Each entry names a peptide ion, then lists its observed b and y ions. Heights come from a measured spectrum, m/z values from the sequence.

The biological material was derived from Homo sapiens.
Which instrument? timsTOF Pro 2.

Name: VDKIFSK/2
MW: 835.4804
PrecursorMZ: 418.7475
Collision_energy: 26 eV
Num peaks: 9
234.1448 11 y2
343.1976 9 b3
381.2133 31 y3
456.2816 14 b4
494.2973 26 y4
603.3501 10 b5
622.3923 57 y5
690.3821 8 b6
737.4192 100 y6

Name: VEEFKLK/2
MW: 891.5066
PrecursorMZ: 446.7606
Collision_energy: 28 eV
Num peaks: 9
229.1183 6 b2
260.1969 9 y2
358.1609 14 b3
388.2918 8 y3
505.2293 7 b4
535.3602 28 y4
664.4028 56 y5
746.4083 9 b6
793.4454 100 y6

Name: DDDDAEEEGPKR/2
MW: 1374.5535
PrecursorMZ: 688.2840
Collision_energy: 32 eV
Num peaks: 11
231.0612 70 b2
461.1151 72 b4
532.1522 86 b5
586.3307 81 y5
661.1948 57 b6
715.3734 52 y6
790.2374 65 b7
844.4159 100 y7
915.4531 52 y8
976.3014 33 b9
1030.4800 39 y9

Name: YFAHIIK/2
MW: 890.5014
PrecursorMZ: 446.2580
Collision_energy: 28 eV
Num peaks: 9
260.1969 20 y2
311.1390 28 b2
373.2809 19 y3
510.3398 23 y4
519.2350 17 b4
581.3770 100 y5
632.3191 17 b5
728.4454 45 y6
745.4032 12 b6